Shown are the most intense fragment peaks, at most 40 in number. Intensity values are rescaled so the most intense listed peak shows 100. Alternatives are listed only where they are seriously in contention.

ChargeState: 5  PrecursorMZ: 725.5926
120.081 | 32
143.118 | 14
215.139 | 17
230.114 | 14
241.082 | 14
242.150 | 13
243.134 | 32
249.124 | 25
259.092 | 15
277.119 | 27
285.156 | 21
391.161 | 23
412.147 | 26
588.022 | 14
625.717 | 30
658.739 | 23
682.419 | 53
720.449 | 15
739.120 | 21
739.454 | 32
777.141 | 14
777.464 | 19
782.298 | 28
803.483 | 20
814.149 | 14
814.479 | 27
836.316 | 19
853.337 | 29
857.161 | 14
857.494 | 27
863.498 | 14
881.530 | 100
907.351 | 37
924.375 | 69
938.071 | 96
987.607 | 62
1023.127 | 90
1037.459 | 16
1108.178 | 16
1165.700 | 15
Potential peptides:
* FENFEDAALEENGLAVIGVFLKLGKHHKELQK - very likely
Calculated mass: 3622.9148 Da
Share of listed intensity explained: 83%
Bonds covered: 13 of 31
Protein's organism: Homo sapiens
Precursor neutral mass: 3622.927 Da
Order not fixed by the main ion series: F1-E2, F4-D6, G13-L14, G18-V19, F20-K32
Marked peaks:
120.081 | 32 [Imm-F]
143.118 | 14 [?]
215.139 | 17 [int(LE-CO)]
230.114 | 14 [?]
241.082 | 14 [int(EE-H2O)]
242.150 | 13 [int(LQ)]
243.134 | 32 [int(LE)]
249.124 | 25 [a2+]
259.092 | 15 [int(EE)]
277.119 | 27 [b2+]
285.156 | 21 [int(NGL)]
391.161 | 23 [b3+]
412.147 | 26 [?]
588.022 | 14 [y15+++]
625.717 | 30 [y16+++]
658.739 | 23 [y17+++]
682.419 | 53 [y18+++]
720.449 | 15 [?]
739.120 | 21 [y20+++]
739.454 | 32 [y20+++ iso1]
777.141 | 14 [y21+++]
777.464 | 19 [?]
782.298 | 28 [b6+]
803.483 | 20 [y13++]
814.149 | 14 [?]
814.479 | 27 [?]
836.316 | 19 [b7-NH3+]
853.337 | 29 [b7+]
857.161 | 14 [?]
857.494 | 27 [?]
863.498 | 14 [?]
881.530 | 100 [y15++]
907.351 | 37 [b8-NH3+]
924.375 | 69 [b8+]
938.071 | 96 [y16++]
987.607 | 62 [y17++]
1023.127 | 90 [y18++]
1037.459 | 16 [b9+]
1108.178 | 16 [y20++]
1165.700 | 15 [?]

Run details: Organism(s): Homo sapiens. The peptides come from proteins digested with trypsin. Tandem mass spectra were obtained by HCD.